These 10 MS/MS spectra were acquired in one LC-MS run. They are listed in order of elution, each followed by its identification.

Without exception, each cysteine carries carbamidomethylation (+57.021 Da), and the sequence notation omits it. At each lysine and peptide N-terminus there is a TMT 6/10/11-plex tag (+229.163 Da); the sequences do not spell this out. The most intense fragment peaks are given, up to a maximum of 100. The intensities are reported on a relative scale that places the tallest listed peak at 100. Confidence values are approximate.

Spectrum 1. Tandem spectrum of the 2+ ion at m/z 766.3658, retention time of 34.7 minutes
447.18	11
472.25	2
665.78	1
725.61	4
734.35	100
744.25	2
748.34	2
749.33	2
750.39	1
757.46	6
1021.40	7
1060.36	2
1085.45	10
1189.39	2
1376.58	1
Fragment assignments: y4 at 447.18; y9 at 1060.36; y10 +E at 1189.39; b2 +IE at 472.25; b7 at 1085.45; precursor-18^2+ at 757.46
Call: IETSYM[+15.9949]DGTNR (0.90)
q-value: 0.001

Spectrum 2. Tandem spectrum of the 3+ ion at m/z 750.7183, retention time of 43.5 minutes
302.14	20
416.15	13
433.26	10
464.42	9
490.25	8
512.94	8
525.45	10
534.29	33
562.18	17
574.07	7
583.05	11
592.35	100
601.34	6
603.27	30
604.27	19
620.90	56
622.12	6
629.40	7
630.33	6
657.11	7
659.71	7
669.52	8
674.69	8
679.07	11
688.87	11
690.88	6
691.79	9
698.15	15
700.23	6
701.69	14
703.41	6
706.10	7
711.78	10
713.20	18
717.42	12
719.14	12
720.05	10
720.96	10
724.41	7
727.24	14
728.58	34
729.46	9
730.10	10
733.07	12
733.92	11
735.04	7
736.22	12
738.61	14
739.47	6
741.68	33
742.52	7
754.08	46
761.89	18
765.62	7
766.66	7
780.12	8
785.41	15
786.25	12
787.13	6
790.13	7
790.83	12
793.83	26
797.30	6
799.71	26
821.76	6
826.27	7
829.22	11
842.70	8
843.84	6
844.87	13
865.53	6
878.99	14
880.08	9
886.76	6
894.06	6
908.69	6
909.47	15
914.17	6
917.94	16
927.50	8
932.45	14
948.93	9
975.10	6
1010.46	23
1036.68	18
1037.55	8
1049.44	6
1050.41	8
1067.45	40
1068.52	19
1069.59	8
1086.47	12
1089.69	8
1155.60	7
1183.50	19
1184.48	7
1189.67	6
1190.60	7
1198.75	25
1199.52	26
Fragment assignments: y2 +GK at 433.26; y3 +E at 562.18; y7 at 932.45; y9 +PG at 1086.47; y10 +P at 1183.50; y10^2+ at 592.35; y11^2+ +G at 620.90; y14^2+ +GPQ at 761.89; y15^2+ +A at 797.30; y18^2+ +PGS at 917.94; b2 +GE at 416.15; b6 at 728.58; b7 +G at 785.41; b9 +PQ at 1010.46; b10 +G at 1067.45; b10^2+ at 534.29; b17^2+ at 844.87; b10-18 at 1049.44; b10-18^2+ at 525.45; b6 13C at 729.46; b10 13C at 1068.52; y10 13C at 1184.48
Call: GEPGSAGPQGPPGPSGEEGK (0.99)
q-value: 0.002

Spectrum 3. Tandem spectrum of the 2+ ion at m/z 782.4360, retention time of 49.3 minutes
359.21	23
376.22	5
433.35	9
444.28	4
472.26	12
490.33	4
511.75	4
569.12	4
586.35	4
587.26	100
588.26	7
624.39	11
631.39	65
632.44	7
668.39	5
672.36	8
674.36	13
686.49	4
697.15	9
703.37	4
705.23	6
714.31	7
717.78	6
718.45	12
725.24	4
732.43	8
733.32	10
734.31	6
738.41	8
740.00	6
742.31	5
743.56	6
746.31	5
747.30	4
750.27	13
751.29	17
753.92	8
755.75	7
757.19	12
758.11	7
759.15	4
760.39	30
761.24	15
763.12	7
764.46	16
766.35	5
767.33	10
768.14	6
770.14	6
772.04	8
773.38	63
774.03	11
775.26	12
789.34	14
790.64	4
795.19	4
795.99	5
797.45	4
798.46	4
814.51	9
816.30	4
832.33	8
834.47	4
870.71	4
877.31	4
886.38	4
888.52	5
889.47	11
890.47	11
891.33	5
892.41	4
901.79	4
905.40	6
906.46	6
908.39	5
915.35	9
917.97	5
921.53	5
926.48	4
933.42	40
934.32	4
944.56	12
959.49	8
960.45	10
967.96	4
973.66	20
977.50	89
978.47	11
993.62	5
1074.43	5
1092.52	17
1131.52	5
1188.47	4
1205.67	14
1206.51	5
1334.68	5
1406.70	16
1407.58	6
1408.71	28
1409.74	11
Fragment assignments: y1 +K at 376.22; y2 +G at 433.35; y4 +PT at 631.39; y5 +T at 732.43; y6 +G at 789.34; y7 +T at 890.47; y8 +S at 977.50; y9 +D at 1092.52; y10 +L at 1205.67; b1 +E at 359.21; b2 +L at 472.26; b3 +D at 587.26; b4 +S at 674.36; b5 +T at 775.26; b6 +G at 832.33; b7 +T at 933.42; b9 +PT at 1131.52; b10 +G at 1188.47; y5-18 at 714.31; y8-18 at 959.49; y8-17 at 960.45; y9-18 at 1074.43; b7-18 at 915.35; a2 at 444.28; a7 at 905.40; precursor-18^2+ at 773.38; b3 13C at 588.26; y4 13C at 632.44; y7 13C at 891.33; b7 13C at 934.32; y8 13C at 978.47; y10 13C at 1206.51
Call: ELDSTGTPTGK (0.99)
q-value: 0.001

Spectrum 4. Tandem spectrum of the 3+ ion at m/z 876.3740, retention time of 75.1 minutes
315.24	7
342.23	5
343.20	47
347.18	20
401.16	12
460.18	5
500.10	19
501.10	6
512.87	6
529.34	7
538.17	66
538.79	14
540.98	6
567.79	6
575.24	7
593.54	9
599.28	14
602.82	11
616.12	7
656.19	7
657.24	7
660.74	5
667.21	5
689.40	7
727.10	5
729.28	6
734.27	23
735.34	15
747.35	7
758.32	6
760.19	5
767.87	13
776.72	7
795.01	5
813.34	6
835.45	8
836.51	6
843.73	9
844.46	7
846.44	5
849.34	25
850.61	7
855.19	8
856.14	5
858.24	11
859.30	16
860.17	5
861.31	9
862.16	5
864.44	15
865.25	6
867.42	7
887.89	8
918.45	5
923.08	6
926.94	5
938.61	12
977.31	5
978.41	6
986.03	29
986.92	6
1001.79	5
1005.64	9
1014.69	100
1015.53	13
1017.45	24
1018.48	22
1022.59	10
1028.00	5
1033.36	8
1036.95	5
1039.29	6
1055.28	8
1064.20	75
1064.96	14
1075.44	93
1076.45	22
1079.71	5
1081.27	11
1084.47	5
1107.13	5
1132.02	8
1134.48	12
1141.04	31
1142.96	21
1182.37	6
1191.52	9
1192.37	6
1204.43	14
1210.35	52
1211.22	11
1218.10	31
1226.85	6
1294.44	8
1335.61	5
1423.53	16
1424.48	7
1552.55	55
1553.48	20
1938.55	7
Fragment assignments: y3 +TAR at 347.18; y4 +I at 460.18; y5 +D at 575.24; y6 +N at 689.40; y7 +C at 849.34; y8 +E at 978.41; y9 +P at 1075.44; y9^2+ at 538.17; y10 +E at 1204.43; y10^2+ at 602.82; y11^2+ +E at 667.21; y12^2+ +C at 747.35; y14^2+ +DT at 855.19; y19^2+ at 1142.96; b1 +I at 343.20; b5 at 758.32; b6 +C at 918.45; b7 +D at 1033.36; b8 +T at 1134.48; b9 +C at 1294.44; b10 +E at 1423.53; b11 +E at 1552.55; b11^2+ at 776.72; b16^2+ at 1084.47; b17^2+ +I at 1141.04; b18^2+ +T at 1191.52; b11-18^2+ at 767.87; b17-18^2+ at 1132.02; b19-18^2+ at 1218.10; a1 at 315.24; y9 13C at 1076.45; b10 13C at 1424.48; b11 13C at 1553.48
Call: IPGTCCDTCEEPECNDITAR (0.99)
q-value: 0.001

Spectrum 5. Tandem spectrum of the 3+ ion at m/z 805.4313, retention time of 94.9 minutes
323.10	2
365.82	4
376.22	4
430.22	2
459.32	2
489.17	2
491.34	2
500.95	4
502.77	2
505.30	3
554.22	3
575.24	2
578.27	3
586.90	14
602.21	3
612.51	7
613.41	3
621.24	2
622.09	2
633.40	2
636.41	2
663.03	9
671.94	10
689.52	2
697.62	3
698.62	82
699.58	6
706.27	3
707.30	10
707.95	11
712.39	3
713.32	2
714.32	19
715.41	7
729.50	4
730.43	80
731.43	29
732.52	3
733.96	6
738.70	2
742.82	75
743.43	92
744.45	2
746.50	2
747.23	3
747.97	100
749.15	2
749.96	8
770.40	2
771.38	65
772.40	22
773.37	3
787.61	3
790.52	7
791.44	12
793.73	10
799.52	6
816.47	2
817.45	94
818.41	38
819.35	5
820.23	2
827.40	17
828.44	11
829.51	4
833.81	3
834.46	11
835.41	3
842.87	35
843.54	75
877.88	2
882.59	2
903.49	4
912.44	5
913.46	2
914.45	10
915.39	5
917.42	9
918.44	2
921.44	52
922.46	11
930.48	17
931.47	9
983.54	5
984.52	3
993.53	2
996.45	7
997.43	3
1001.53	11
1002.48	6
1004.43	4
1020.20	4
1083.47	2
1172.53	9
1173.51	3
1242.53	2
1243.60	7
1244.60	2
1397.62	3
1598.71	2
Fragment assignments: y1 +K at 376.22; y2 +E at 505.30; y3 +Q at 633.40; y4 +P at 730.43; y5 +S at 817.45; y6 +L at 930.48; y7 +A at 1001.53; b3 +TDE at 575.24; b5 +PV at 771.38; b8 +PGA at 996.45; b9 +S at 1083.47; b11^2+ +SA at 621.24; b12^2+ +T at 671.94; b13^2+ +A at 707.30; b14^2+ +A at 742.82; b16^2+ +LS at 842.87; y4-18 at 712.39; y7-18 at 983.54; b12-18^2+ at 663.03; b13-18^2+ at 698.62; y4 13C at 731.43; b5 13C at 772.40; y5 13C at 818.41; y6 13C at 931.47; b8 13C at 997.43; y7 13C at 1002.48
Call: TDEPVPGASSATAALSPQEK (0.99)
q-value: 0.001

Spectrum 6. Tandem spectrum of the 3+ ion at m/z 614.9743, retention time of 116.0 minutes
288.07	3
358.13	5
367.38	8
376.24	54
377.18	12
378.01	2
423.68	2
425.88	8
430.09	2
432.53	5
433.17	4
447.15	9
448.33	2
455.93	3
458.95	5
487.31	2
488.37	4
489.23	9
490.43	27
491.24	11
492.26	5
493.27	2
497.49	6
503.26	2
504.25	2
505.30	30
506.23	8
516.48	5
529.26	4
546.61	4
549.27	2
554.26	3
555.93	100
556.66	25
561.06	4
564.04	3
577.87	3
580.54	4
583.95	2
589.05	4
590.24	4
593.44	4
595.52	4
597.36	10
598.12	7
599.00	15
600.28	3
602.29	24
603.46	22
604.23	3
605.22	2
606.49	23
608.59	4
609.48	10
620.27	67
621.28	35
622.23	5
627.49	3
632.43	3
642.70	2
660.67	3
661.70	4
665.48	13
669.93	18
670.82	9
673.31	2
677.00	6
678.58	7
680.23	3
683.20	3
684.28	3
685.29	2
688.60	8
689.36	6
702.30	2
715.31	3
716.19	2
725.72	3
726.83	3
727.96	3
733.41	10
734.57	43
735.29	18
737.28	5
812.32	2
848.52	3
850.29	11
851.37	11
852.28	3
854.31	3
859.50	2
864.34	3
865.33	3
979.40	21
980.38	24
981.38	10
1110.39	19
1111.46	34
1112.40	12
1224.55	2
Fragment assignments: y1 +K at 376.24; y2 +E at 505.30; y3 +D at 620.27; y4 +I at 733.41; y4^2+ at 367.38; y5 +M at 864.34; b3 +M[+15.9949]DG at 549.27; b4 +M at 680.23; b5 +G at 737.28; b6 +I at 850.29; b7 +E at 979.40; b7^2+ at 490.43; b8 +M at 1110.39; b8^2+ at 555.93; b10^2+ +ID at 669.93; b11^2+ +E at 734.57; y2-18 at 487.31; y3-18 at 602.29; y2 13C at 506.23; y3 13C at 621.28
Call: M[+15.9949]DGMGIEMIDEK (0.95)
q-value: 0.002

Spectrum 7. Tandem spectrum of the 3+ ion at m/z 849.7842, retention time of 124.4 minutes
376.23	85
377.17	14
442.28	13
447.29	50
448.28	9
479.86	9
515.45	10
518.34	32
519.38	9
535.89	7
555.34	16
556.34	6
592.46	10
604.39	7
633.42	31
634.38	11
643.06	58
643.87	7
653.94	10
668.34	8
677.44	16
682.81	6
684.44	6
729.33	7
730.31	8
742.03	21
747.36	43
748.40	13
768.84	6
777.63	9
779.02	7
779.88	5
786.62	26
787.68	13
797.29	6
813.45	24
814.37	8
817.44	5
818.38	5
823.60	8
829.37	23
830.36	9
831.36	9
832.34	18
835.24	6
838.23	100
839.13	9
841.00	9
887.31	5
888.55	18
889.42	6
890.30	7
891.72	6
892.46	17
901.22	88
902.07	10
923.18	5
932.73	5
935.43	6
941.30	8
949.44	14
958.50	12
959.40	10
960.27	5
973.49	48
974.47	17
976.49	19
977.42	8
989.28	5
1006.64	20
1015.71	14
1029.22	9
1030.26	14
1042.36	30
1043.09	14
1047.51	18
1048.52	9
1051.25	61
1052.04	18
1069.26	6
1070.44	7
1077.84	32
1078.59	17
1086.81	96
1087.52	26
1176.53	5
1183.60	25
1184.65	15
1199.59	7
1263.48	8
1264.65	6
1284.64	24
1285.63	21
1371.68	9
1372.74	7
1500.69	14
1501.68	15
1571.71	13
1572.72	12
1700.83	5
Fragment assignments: y1 +K at 376.23; y2 +A at 447.29; y3 +A at 518.34; y4 +D at 633.42; y5 +N at 747.36; y7 +QT at 976.49; y8 +A at 1047.51; y9 +E at 1176.53; y10 +S at 1263.48; y11^2+ +T at 682.81; b2 +LV at 442.28; b3 +I at 555.34; b4 +E at 684.44; b5 +E at 813.45; b6 +C at 973.49; b7 +P at 1070.44; b8 +L at 1183.60; b8^2+ at 592.46; b9 +T at 1284.64; b9^2+ at 643.06; b10 +S at 1371.68; b11 +E at 1500.69; b12 +A at 1571.71; b12^2+ at 786.62; b14^2+ +QT at 901.22; b16^2+ +ND at 1015.71; b17^2+ +A at 1051.25; b18^2+ +A at 1086.81; y5-18 at 729.33; y13-18^2+ at 779.02; b10-18^2+ at 677.44; b11-18^2+ at 742.03; b16-18^2+ at 1006.64; b18-18^2+ at 1077.84; y1 13C at 377.17; y2 13C at 448.28; y3 13C at 519.38; b3 13C at 556.34; y4 13C at 634.38; y5 13C at 748.40; b5 13C at 814.37; b6 13C at 974.47; y7 13C at 977.42; y8 13C at 1048.52; b8 13C at 1184.65; y10 13C at 1264.65; b9 13C at 1285.63; b10 13C at 1372.74; b11 13C at 1501.68; b12 13C at 1572.72
Call: LVIEECPLTSEAQTNDAAK (0.99)
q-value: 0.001

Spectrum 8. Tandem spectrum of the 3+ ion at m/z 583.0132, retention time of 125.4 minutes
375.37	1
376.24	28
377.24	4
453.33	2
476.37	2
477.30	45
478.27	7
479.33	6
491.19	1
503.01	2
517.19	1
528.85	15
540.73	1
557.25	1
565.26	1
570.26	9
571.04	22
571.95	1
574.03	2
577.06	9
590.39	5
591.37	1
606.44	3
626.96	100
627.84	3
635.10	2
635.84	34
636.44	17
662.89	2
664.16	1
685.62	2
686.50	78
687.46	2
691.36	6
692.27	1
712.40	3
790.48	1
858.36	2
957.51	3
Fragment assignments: y1 +K at 376.24; y2 +T at 477.30; y3 +I at 590.39; y4 +T at 691.36; b6 at 858.36; b7 +V at 957.51; b8^2+ +V at 528.85; b10^2+ +TI at 635.84; b11^2+ +T at 686.50; b9-18^2+ at 570.26; b10-18^2+ at 626.96; precursor-18^3+ at 577.06; y1 13C at 377.24; y2 13C at 478.27; y3 13C at 591.37; y4 13C at 692.27
Call: EEAVAEVVTITK (0.99)
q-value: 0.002

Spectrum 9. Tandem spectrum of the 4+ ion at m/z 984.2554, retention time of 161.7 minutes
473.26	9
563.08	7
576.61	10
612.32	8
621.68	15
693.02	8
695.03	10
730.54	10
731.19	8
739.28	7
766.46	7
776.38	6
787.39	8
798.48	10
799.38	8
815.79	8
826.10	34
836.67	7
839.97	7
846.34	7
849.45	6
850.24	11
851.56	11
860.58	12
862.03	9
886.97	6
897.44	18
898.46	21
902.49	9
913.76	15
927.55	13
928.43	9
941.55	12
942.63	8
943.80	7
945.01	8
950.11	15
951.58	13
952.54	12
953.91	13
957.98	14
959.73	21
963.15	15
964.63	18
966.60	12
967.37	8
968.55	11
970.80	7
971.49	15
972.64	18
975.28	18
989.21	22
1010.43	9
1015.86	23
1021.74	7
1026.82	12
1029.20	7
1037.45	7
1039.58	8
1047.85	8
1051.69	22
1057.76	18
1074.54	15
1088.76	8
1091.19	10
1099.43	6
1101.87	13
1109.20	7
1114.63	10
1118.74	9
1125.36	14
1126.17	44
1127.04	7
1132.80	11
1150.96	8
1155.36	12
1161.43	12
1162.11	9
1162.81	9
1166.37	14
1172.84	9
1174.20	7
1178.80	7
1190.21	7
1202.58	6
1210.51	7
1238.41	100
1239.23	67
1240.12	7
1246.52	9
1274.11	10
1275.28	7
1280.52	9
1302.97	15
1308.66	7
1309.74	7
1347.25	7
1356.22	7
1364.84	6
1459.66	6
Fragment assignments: y22^2+ at 1161.43; y24^2+ +PG at 1238.41; y24^3+ at 826.10; y25^2+ +A at 1274.11; y26^2+ +M[+15.9949] at 1347.25; b5 at 798.48; b6 +V at 897.44; b12 at 1459.66; y10-17 at 1037.45
Call: QVEVIVDTGAM[+15.9949]APGAPQVQAEEAELTVEAGHTATLR (0.90)
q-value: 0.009

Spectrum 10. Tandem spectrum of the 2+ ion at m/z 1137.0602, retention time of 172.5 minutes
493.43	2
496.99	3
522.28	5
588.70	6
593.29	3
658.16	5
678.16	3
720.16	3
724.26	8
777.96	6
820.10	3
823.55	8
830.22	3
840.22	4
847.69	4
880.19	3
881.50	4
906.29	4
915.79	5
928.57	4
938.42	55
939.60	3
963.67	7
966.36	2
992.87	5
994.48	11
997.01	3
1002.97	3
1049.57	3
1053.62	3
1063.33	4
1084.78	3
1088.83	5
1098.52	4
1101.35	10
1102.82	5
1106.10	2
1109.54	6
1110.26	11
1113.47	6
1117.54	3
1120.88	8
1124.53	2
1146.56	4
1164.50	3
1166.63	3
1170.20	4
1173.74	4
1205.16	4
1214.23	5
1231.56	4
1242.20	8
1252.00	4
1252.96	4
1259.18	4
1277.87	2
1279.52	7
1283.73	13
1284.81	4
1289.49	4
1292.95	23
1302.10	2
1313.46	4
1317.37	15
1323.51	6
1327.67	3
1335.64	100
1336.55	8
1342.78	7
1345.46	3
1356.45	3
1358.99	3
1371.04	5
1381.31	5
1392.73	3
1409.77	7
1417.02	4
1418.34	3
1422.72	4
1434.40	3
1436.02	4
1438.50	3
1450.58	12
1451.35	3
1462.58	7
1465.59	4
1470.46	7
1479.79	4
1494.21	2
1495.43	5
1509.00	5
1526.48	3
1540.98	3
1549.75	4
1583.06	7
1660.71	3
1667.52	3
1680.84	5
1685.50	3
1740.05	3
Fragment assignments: y7 at 881.50; y8 +I at 994.48; y9 +D at 1109.54; y11 +PE at 1335.64; y12 +D at 1450.58; y13 +V at 1549.75; y14 +M at 1680.84; b2 +EY at 522.28; b3 +A at 593.29; b4 +M at 724.26; b6 +VD at 938.42; b8 +PE at 1164.50; b9 +D at 1279.52; b10 +I at 1392.73; b11 +S at 1479.79; b8-18 at 1146.56; b6 13C at 939.60; y11 13C at 1336.55
Call: EYAMVDPEDISITELYR (0.99)
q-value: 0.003

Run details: Sample origin: Homo sapiens. Brain capillaries lysed in DDM buffer, sonicated, reduced/alkylated, TCA-precipitated, LysC/trypsin digested, TMT 10-plex labelled, pooled, high-pH reversed-phase fractionated into 8 fractions; LC-MS2/MS3 on Orbitrap Fusion. enzyme=trypsin. Acquired on Orbitrap Fusion with CID. Fragment masses are of low resolution, good to about 0.5 m/z.